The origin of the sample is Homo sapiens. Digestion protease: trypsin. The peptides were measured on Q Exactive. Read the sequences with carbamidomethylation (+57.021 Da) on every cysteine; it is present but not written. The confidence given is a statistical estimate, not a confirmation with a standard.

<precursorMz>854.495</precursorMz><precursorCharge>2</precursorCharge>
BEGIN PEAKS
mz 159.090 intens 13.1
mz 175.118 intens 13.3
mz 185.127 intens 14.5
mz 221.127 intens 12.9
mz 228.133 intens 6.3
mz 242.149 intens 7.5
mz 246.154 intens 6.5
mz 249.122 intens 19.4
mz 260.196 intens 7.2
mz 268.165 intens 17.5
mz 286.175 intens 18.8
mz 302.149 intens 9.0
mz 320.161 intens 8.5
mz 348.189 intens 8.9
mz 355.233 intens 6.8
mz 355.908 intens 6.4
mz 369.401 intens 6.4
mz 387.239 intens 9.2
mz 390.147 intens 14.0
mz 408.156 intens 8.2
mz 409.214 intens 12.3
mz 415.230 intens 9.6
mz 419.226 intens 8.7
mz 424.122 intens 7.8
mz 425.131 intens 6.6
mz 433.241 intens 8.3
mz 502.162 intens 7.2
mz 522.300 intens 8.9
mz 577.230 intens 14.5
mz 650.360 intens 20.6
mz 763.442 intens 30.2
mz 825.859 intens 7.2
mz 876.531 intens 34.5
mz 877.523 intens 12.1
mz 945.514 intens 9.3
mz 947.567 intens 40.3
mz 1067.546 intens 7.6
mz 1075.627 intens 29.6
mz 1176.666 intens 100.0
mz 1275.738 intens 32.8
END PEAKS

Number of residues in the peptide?
15 residues in total.

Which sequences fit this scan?
LATFVTQALIQLYAR, probability 0.99

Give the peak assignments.
| m/z | ion |
|---|---|
| 175.118 | y1 |
| 246.154 | y2 |
| 409.214 | y3 |
| 522.300 | y4 |
| 650.360 | y5 |
| 763.442 | y6 |
| 876.531 | y7 |
| 947.567 | y8 |
| 1075.627 | y9 |
| 1176.666 | y10 |
| 1275.738 | y11 |
| 185.127 | b2 |
| 286.175 | b3 |
| 433.241 | b4 |
| 268.165 | b3-H2O |
| 415.230 | b4-H2O |
| 221.127 | int(TF-CO) |
| 242.149 | int(IQ) |
| 249.122 | int(TF) |
| 302.149 | int(ATF-H2O) |
| 320.161 | int(ATF) |
| 348.189 | int(TFV) |
| 355.233 | int(LIQ) |
| 419.226 | int(ATFV) |

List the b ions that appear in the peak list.
b2, b3 and b4.

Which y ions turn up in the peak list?
y1, y2, y3, y4, y5, y6, y7, y8, y9, y10 and y11.

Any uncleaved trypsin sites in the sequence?
There are none.